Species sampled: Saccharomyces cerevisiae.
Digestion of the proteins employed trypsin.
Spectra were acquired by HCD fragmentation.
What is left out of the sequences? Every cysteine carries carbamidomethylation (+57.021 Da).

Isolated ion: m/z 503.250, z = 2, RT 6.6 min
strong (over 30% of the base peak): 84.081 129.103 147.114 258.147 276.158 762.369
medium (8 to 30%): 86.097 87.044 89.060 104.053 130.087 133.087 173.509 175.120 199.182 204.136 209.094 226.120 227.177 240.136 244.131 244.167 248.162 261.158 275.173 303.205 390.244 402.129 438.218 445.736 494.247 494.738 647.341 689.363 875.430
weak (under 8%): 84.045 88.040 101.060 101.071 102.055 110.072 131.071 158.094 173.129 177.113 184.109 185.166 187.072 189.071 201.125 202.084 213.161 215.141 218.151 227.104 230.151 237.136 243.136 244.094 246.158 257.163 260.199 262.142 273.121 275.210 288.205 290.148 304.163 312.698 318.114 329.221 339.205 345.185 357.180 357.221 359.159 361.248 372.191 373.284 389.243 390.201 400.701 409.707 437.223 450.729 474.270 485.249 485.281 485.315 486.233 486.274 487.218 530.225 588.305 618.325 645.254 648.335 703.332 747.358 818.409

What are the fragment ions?
84.081: K-NH3 immonium, 86.097: L/I immonium, 88.040: a1, 129.103: y1-H2O, 130.087: y1-NH3, 147.114: y1, 226.120: b2-H2O, 227.104: b2-NH3, 230.151: y2-H2O, 244.131: b2, 248.162: y2, 359.159: b3, 361.248: y3, 402.129: int. DGND, 437.223: y8-NH3^2, 445.736: y8^2, 494.247: precursor-H2O^2, 494.738: precursor-NH3^2, 530.225: b5, 645.254: b6, 647.341: y6, 762.369: y7

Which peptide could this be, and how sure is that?
DKDGNDITK
Estimated confidence: very strong
Not ruled out: none found

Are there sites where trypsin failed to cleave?
1, located after K2.

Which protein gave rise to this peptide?
Cysteine--tRNA ligase (YNL247W, P53852), residues 734 to 742.

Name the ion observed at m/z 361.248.
The ion observed at m/z 361.248 is y3. It represents the last 3 residues (ITK), charge 1+.

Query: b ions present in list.
b2, b3, b5 and b6.